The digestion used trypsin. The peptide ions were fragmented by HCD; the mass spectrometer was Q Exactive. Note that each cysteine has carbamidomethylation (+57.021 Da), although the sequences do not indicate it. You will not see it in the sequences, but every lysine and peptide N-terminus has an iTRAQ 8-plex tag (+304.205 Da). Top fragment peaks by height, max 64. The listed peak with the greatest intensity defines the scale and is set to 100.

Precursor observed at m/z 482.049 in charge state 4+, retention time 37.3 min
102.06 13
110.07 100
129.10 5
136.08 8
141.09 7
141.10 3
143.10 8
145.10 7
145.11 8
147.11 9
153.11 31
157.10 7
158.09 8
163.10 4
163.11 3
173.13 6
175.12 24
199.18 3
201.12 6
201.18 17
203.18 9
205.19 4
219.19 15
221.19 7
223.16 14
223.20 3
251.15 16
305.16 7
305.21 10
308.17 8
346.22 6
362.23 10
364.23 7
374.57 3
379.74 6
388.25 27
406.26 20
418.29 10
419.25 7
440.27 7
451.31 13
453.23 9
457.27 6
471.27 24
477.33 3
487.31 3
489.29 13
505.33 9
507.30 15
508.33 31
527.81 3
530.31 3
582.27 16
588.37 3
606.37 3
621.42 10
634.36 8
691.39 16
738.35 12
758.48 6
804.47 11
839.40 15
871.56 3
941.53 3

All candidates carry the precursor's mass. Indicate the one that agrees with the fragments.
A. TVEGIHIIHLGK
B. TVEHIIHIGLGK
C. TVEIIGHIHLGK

Option A, TVEGIHIIHLGK. Tally of matched b and y ions: 15 for A, 6 for B and 10 for C.

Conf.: 99%
Labelled peaks: {"102.06": "imm E", "110.07": "imm H", "305.21": "intact tag", "308.17": "int. GIH", "364.23": "int. IHI", "374.57": "y7 3+", "379.74": "y4 2+", "406.26": "b1", "451.31": "y1", "471.27": "b6 2+", "477.33": "a2", "487.31": "b2-H2O", "505.33": "b2", "508.33": "y2", "527.81": "b7 2+", "606.37": "a3", "621.42": "y3", "634.36": "b3", "691.39": "b4", "758.48": "y4", "804.47": "b5", "871.56": "y5", "941.53": "b6"}